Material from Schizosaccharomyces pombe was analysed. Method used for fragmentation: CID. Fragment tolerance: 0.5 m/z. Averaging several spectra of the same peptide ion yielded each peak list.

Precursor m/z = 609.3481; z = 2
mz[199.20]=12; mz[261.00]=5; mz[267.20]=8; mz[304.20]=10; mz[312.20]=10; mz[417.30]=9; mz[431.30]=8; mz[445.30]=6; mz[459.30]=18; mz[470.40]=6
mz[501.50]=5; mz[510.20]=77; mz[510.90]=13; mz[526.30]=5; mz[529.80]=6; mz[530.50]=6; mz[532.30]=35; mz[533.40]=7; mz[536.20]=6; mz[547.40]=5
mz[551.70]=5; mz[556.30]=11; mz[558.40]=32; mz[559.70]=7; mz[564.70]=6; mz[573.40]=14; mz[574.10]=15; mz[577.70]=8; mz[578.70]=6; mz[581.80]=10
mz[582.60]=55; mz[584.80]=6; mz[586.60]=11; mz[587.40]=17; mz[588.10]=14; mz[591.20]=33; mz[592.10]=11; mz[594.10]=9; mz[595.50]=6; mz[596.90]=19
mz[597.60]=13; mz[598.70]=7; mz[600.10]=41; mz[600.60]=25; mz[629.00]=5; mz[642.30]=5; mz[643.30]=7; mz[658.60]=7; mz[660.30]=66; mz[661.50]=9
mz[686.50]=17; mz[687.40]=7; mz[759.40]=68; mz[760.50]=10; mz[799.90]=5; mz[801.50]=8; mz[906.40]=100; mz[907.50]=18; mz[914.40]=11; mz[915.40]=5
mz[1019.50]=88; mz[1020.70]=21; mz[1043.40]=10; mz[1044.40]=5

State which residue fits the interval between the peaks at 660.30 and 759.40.
Observed difference: 99.10. Matching residue: valine (V). Residue mass: 99.07.

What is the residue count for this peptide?
10 residues long.

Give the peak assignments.
199.20 b(2)+ | 304.20 y(2)+ | 312.20 b(3)+ | 417.30 y(3)+ | 431.30 a(4)+ | 459.30 b(4)+ | 510.20 y(8)++ | 532.30 y(4)+ | 533.40 y(4)+ isotope | 558.40 b(5)+ | 600.10 p-H2O++ | 642.30 y(5)-H2O+ | 643.30 y(5)-NH3+ | 660.30 y(5)+ | 686.50 b(6)+ | 687.40 b(6)+ isotope | 759.40 y(6)+ | 760.50 y(6)+ isotope | 801.50 b(7)+ | 906.40 y(7)+ | 907.50 y(7)+ isotope | 914.40 b(8)+ | 915.40 b(8)+ isotope | 1019.50 y(8)+

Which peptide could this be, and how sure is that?
#1 VVIFVQDIER 0.99

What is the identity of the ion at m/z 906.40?
Assignment for m/z 906.40: y(7)+, i.e. the last 7 residues (FVQDIER), charge 1+.

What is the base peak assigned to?
It is y(7)+ at m/z 906.40: the last 7 residues (FVQDIER), charge 1+.

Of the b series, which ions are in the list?
b2, b3, b4, b5, b6, b7 and b8.